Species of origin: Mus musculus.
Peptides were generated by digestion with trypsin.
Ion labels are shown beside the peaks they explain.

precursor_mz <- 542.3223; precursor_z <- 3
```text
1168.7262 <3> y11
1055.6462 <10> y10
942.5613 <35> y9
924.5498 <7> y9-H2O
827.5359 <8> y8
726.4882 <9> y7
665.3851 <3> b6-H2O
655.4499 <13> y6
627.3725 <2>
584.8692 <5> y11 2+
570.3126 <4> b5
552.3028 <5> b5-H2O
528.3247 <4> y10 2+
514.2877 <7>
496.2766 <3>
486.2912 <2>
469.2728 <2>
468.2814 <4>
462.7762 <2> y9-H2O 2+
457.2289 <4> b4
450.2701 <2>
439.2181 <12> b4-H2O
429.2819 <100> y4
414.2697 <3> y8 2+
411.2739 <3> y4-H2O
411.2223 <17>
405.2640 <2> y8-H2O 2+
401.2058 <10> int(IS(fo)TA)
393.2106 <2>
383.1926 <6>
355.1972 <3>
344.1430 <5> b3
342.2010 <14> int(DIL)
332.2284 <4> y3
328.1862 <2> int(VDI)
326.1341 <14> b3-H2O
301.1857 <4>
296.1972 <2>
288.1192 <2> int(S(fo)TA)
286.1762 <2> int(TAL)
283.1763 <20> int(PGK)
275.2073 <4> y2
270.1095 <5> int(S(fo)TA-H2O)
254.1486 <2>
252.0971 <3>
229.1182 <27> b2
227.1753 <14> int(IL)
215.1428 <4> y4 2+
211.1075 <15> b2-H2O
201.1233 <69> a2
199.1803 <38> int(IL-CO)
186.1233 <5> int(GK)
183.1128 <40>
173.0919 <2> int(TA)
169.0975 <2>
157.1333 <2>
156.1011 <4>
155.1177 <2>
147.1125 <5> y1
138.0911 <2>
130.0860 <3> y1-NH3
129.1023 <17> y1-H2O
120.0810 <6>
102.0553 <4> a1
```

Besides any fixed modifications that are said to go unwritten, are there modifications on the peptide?
Yes, list formylation on S7.

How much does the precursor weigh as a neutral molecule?
From (m/z − 1.00728) × 3 we get 1623.945 Da.

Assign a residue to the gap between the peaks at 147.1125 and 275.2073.
Delta = 128.0948; match: lysine (K) (residue mass 128.0950).

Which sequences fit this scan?
EVDILIS(fo)TALIPGKK
Reliability: 0.90